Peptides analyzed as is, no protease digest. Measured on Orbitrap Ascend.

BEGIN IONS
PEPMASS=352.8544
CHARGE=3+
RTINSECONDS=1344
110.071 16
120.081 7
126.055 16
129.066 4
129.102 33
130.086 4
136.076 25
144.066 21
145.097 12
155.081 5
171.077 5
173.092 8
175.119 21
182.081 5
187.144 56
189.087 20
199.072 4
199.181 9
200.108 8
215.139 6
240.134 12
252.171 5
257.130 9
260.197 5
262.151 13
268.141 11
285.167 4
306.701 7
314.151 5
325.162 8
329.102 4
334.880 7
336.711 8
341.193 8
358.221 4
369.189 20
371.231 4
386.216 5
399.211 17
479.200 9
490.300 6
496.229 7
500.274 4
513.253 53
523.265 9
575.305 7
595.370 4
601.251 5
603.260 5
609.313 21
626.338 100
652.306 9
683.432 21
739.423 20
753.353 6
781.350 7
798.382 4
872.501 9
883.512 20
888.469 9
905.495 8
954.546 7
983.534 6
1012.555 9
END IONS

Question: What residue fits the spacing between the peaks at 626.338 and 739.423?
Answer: The match is leucine or isoleucine (L/I): gap 113.085, residue mass 113.084.

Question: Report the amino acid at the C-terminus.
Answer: R = arginine.

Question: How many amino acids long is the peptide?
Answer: Peptide length = 9 residues.

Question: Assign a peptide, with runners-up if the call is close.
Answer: DTTIINHSR [99%]

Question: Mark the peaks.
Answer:
- y(1) +R, 175.119
- y(2) +S, 262.151
- y(3) +H, 399.211
- y(3)^2+, 200.108
- y(4) +N, 513.253
- y(4)^2+, 257.130
- y(5) +I, 626.338
- y(6) +I, 739.423
- y(4)-17, 496.229
- y(5)-17, 609.313
- b(2)-18, 199.072
- a(2), 189.087
- immonium H, 110.071

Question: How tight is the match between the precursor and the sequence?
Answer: The deviation from the calculated m/z of 352.8526 is +5.1 ppm.

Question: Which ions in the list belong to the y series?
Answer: y1, y2, y3, y4, y5 and y6.

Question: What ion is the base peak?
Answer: The peak at m/z 626.338 is assigned to y(5), which represents the last 5 residues (INHSR), charge 1+.

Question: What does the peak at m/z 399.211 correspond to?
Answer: m/z 399.211 = y(3); the last 3 residues (HSR), charge 1+.